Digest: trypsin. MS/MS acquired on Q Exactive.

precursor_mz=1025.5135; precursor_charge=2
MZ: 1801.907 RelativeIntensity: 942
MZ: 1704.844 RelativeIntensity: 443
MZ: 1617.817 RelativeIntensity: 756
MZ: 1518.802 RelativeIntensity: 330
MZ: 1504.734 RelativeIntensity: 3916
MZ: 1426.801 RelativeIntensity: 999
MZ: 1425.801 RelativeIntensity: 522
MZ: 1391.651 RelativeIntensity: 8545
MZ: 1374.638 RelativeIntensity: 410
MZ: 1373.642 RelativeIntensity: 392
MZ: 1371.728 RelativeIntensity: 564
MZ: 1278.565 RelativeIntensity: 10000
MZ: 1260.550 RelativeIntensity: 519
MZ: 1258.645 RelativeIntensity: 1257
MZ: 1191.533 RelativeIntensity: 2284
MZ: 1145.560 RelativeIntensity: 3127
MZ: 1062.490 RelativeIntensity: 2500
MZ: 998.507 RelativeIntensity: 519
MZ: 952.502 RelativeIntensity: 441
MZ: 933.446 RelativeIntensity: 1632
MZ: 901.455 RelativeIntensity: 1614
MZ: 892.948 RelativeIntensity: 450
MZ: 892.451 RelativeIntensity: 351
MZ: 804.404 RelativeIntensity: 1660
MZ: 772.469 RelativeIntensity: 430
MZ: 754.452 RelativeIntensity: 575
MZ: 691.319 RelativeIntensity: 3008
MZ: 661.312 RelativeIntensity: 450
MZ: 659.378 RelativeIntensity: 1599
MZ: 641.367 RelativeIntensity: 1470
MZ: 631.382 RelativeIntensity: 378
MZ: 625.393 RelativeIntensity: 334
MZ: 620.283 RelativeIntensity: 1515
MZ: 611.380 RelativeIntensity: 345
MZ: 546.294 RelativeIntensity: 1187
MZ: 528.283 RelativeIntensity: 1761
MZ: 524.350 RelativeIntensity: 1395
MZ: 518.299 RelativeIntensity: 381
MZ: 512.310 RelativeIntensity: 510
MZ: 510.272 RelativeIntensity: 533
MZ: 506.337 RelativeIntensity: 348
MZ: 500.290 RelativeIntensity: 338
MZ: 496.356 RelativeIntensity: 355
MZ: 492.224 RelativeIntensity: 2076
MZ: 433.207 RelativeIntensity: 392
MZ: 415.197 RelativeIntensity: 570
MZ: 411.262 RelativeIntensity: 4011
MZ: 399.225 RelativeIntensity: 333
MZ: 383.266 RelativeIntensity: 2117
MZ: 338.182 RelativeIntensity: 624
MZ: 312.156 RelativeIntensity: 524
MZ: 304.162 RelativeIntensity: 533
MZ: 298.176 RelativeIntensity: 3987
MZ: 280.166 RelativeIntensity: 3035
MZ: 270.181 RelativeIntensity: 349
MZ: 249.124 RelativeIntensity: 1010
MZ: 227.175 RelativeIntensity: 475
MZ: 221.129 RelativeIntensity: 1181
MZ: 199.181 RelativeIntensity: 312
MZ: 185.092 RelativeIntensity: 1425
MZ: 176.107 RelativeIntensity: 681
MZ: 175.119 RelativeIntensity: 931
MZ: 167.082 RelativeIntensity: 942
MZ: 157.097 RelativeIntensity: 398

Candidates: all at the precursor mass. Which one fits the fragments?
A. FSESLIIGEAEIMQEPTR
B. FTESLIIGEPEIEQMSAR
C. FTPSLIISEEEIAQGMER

C, FTPSLIISEEEIAQGMER. b and y ions that find a matching peak: 3 for A, 4 for B and 20 for C.

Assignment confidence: 99%
Assigned peaks: 1278.565 is y11, 1391.651 is y12, 411.262 is internal-PSLI, 298.176 is internal-PSL, 1504.734 is y13, 280.166 is internal-PSL-H2O, 691.319 is y6, 1062.490 is y9, 1191.533 is y10, 492.224 is y4, 528.283 is b5-H2O, 804.404 is y7, 933.446 is y8, 901.455 is y16 2+, 659.378 is b6, 620.283 is y5, 641.367 is b6-H2O, 185.092 is internal-PS, 524.350 is internal-PSLII, 546.294 is b5, 221.129 is a2, 249.124 is b2, 167.082 is internal-PS-H2O, 1801.907 is y16, 175.119 is y1, 1617.817 is y14, 754.452 is b7-H2O, 415.197 is b4-H2O, 304.162 is y2, 1260.550 is y11-H2O, 227.175 is internal-LI, 892.948 is y16-NH3 2+, 1704.844 is y15, 1374.638 is y12-H2O 13C, 157.097 is internal-PS-CO, 433.207 is b4, 1373.642 is y12-H2O, 518.299 is a5, 631.382 is a6, 892.451 is y16-H2O 2+, 611.380 is internal-PSLIIS, 399.225 is internal-TPSL, 199.181 is internal-LI-CO